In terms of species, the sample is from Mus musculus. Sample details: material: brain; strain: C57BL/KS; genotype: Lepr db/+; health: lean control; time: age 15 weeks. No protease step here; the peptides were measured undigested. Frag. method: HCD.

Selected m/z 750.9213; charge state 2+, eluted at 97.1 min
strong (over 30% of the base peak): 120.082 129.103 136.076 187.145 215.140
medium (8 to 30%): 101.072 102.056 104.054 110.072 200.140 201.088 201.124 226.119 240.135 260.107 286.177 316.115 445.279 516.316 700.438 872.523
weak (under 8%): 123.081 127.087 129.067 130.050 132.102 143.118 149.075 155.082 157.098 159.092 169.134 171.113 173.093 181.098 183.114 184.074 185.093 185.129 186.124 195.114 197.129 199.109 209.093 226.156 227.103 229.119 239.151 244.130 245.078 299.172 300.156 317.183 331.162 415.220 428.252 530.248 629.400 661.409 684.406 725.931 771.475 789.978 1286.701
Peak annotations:
132.102	y(1) +L
317.183	y(3) +QG
445.279	y(4) +K
516.316	y(5) +A
629.400	y(6) +L
700.438	y(7) +A
771.475	y(8) +A
872.523	y(9) +T
1286.701	y(13)
215.140	b(2) +TL
286.177	b(3) +A
415.220	b(4) +E
530.248	b(5) +D
171.113	y(2)-H2O
299.172	y(3)-H2O
300.156	y(3)-NH3
428.252	y(4)-NH3
197.129	b(2)-H2O
187.145	a(2)
226.119	int(TAA-H2O)
244.130	int(TAA)
316.115	int(AED)
101.072	Imm-Q
102.056	Imm-E
Suggested sequence: TLAEDVTAALAKQGL [secure]
Modifications: none | Theoretical neutral mass: 1499.8195 Da | Precursor mass error: +5.7 ppm | Cleavages seen: 12 of 14 | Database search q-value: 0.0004 | Protein match: Microtubule-associated protein 2 (Map2, P20357) | Precursor neutral mass: 1499.828 Da | Order not fixed by the main ion series: T1-L2, Q13-G14